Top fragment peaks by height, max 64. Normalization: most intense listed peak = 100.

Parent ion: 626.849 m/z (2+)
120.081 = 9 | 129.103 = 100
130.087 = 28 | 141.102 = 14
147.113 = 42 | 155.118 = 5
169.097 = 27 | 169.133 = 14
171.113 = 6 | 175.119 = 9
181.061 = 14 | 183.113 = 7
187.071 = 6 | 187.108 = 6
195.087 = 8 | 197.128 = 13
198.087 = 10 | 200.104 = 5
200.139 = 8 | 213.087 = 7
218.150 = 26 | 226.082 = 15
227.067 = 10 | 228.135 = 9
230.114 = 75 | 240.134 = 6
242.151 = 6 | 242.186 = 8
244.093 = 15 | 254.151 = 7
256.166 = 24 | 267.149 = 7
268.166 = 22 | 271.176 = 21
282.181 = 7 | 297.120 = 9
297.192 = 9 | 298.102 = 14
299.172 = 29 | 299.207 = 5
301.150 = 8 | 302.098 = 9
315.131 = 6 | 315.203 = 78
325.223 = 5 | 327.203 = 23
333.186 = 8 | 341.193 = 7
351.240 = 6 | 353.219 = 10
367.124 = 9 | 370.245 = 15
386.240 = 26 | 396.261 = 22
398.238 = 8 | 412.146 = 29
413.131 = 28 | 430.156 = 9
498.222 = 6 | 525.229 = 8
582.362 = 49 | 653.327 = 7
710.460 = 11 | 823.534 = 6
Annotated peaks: 129.103 [y1-H2O], 130.087 [y1-NH3], 147.113 [y1], 200.139 [y2-H2O], 218.150 [y2], 226.082 [b2-H2O], 227.067 [b2-NH3], 240.134 [int. APA], 244.093 [b2], 268.166 [int. PVA], 297.120 [b3-H2O], 297.192 [y3-H2O], 298.102 [b3-NH3], 302.098 [int. DAD], 315.131 [b3], 315.203 [y3], 325.223 [int. KPV], 386.240 [y4], 396.261 [int. KPVA], 412.146 [b4-H2O], 413.131 [b4-NH3], 430.156 [b4], 525.229 [b5-H2O], 582.362 [y6], 653.327 [b6-H2O], 710.460 [y7], 823.534 [y8]
Possible identities:
1. QDADLKPVAPAK [99%]
Modified residues: none; Explained intensity: 56%; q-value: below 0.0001; Protein match: Negative modulator of initiation of replication (seqA, B4ESN7); Species: Proteus mirabilis

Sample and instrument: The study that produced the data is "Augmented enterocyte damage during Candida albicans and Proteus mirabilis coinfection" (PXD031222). The study's record names Candida albicans and Proteus mirabilis HI4320. Pellets were bead-beaten in SDS lysis buffer; supernatants were concentrated on C4 SPE. Proteins were reduced, alkylated, acetone-precipitated and digested with trypsin/LysC. Nano-LC on a 50 cm C18 column, positive ESI, Q Exactive HF data-dependent Top15 HCD, label-free. The protease here was trypsin. Measurements were performed with Q Exactive HF as the instrument.